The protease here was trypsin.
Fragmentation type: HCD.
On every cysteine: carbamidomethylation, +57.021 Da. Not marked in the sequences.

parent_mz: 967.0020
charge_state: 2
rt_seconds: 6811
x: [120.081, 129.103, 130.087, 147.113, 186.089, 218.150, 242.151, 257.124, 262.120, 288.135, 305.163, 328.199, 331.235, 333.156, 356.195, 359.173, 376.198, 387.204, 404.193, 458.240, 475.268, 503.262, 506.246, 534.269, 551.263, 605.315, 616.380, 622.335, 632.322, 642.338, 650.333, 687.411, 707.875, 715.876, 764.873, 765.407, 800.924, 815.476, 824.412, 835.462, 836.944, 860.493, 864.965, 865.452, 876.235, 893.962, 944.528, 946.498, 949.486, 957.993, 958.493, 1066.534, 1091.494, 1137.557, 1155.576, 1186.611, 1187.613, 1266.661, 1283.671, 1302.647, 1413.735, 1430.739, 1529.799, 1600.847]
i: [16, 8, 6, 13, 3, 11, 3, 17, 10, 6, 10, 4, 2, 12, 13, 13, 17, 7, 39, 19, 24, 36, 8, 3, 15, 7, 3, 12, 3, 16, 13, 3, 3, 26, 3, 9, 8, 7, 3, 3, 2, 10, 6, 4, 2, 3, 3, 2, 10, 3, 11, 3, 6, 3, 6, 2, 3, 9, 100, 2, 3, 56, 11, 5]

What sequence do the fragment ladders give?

Precursor m/z = 967.0020, charge = 2+, neutral mass = 1931.989 Da.

From the C-terminus, the y series, with water plus one proton (19.018) as its origin:
y1 147.113: +128.095 = K
y2 218.150: +71.037 = A
y3 331.235: +113.085 = L/I
y5 616.380: +285.145 = perhaps E + R, or V + W (order unknown)
y6 687.411: +71.031 = A
y7 815.476: +128.065 = Q
y8 944.528: +129.052 = E
y10 1186.611: +242.083 = perhaps N + Q (order unknown)
y11 1283.671: +97.060 = P
y12 1430.739: +147.068 = F
y13 1529.799: +99.060 = V
y14 1600.847: +71.048 = A
MH+ exceeds the last y ion by 332.15, corresponding to unidentified residues

Here is the b series, read from the N-terminus and starting from a proton (1.007):
b? 262.120: +261.113 = perhaps F + N (order unknown)
b? 333.156: +71.036 = A
b? 404.193: +71.037 = A
b? 503.262: +99.069 = V
b? 650.333: +147.071 = F

So far the sequence reads [261.113 Da]AAVFP[242.083 Da]EQA[285.145 Da]LAK, with masses in place of the unread parts. Any L could be I.

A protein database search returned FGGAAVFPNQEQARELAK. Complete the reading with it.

The gap of 261.113 is FGG, calculated 261.111.
The gap of 242.083 is NQ, calculated 242.102.
The gap of 285.145 is RE, calculated 285.144.
Calculated mass 1931.985 Da; observed 1931.989 Da.

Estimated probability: 0.99
Peak assignments: 147.113 y1 | 218.150 y2 | 331.235 y3 | 616.380 y5 | 687.411 y6 | 815.476 y7 | 944.528 y8 | 1186.611 y10 | 1283.671 y11 | 642.338 y11 2+ | 1430.739 y12 | 715.876 y12 2+ | 1529.799 y13 | 765.407 y13 2+ | 1600.847 y14 | 800.924 y14 2+ | 864.965 y16 2+ | 262.120 b3 | 333.156 b4 | 404.193 b5 | 503.262 b6 | 650.333 b7 | 893.962 b17 2+ | 129.103 y1-H2O | 130.087 y1-NH3 | 1266.661 y11-NH3 | 1413.735 y12-NH3 | 632.322 b7-H2O | 305.163 a4 | 376.198 a5 | 475.268 a6 | 622.335 a7 | 957.993 prec-H2O 2+ | 958.493 prec-NH3 2+ | 186.089 internal GGA | 242.151 internal AAV | 257.124 internal GGAA | 359.173 internal FPN | 458.240 internal VFPN | 120.081 F immonium | 1187.613 y10 iso1